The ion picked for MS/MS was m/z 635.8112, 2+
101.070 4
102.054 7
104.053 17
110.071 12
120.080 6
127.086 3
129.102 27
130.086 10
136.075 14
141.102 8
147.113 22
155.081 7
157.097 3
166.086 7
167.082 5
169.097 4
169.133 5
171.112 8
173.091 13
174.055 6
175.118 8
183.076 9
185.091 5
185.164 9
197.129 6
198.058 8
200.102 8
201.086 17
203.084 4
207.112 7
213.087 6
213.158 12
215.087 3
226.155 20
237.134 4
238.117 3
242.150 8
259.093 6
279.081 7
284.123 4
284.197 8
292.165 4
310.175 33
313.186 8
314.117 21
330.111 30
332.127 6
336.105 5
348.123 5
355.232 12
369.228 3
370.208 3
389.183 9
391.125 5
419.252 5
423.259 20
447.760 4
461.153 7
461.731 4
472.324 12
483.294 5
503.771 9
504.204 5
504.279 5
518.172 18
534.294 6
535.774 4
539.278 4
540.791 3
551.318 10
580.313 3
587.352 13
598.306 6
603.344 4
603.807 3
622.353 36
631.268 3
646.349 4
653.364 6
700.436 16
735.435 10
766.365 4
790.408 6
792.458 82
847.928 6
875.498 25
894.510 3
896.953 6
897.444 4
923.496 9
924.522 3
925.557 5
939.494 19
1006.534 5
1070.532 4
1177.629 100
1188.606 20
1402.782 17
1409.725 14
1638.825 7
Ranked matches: {"EAMM(+15.99)GLAQLYK": "45%", "EAMM(+15.99)GLAQIYK": "45%", "EAM(+15.99)MGLAQLYK": "10%"}
Marked peaks (top candidate): imm. Q at 101.070, a1 at 102.054, imm. M at 104.053, y1-H2O at 129.102, y1-NH3 at 130.086, imm. Y at 136.075, y1 at 147.113, a2 at 173.091, b2-H2O at 183.076, b2 at 201.086, internal GLA at 242.150, y2-H2O at 292.165, y2 at 310.175, internal LAQ at 313.186, b3-H2O at 314.117, b3 at 332.127, internal MM(+15.99)G at 336.105, internal GLAQ at 370.208, internal M(+15.99)GLA at 389.183, y3 at 423.259, b4-H2O at 461.153, y9-CH4SO++ at 503.771, b5-H2O at 518.172, y4-NH3 at 534.294, y9++ at 535.774, y4 at 551.318, precursor-CH4SO++ at 603.807, y5 at 622.353, y6 at 735.435, y7 at 792.458, y8-CH4SO at 875.498, b9-CH4SO at 897.444, y8 at 939.494, y9-CH4SO at 1006.534, y9 at 1070.532

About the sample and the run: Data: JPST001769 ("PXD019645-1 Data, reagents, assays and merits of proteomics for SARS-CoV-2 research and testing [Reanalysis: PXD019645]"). Digestion of the proteins employed trypsin. Mass spectrometer: Orbitrap Fusion Lumos.